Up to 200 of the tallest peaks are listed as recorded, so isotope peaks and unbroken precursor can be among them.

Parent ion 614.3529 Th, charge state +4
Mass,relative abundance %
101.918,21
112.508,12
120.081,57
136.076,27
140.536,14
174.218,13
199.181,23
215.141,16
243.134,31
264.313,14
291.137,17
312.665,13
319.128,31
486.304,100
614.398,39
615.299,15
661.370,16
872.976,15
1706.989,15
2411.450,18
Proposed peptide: RIIYDLRPMALDDLGLIPTLR (60%)
Peaks accounted for:
m/z 136.076: immonium Y
m/z 486.304: y4
m/z 661.370: b5

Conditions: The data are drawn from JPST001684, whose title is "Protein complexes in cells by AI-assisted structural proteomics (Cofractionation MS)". The sample was sourced from Bacillus subtilis subsp. subtilis str. 168. Sample conditions: strain: 168. Digestion of the proteins employed trypsin. MS instrument: Q Exactive.